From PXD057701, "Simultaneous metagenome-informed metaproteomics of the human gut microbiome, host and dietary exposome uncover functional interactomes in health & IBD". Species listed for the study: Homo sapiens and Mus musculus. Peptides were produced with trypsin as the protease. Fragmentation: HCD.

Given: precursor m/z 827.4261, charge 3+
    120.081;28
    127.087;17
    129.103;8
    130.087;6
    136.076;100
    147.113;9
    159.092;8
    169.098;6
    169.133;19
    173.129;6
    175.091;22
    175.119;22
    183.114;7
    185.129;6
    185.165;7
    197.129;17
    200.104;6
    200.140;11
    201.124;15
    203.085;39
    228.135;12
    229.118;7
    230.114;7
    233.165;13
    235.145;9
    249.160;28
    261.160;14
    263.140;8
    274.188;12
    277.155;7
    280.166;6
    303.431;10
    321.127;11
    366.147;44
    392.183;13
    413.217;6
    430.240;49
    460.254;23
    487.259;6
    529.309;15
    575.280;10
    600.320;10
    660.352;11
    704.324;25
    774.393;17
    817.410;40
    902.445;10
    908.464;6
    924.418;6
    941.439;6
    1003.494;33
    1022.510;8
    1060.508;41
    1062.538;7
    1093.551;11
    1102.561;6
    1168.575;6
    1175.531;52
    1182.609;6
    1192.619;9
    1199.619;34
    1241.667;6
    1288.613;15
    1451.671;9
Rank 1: LFSSTYQNINIPVTQNMVPSAR
ID confidence: 99%
Mods: none
Formula: C109H174N30O34S
Mass error: +1.4 ppm
Bonds covered: 12 of 21
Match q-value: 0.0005
Fragment annotation: 120.081 imm(F); 136.076 imm(Y); 175.119 y1; 233.165 a2; 261.160 b2; 413.217 y4-NH3; 430.240 y4; 529.309 y5; 600.320 y11^2; 660.352 y6; 774.393 y7; 902.445 y8; 924.418 b8-NH3; 941.439 b8; 1003.494 y9; 1102.561 y10; 1168.575 b10; 1182.609 y11-NH3; 1199.619 y11
Apparently also in the isolation window: AMYIDGWIEDGEVR, charge 2, m/z 827.39; its peaks: 203.085 b2; 274.188 y2; 366.147 b3; 460.254 y4; 575.280 y5; 704.324 y6; 817.410 y7; 1060.508 y9; 1175.531 y10; 1288.613 y11; 1451.671 y12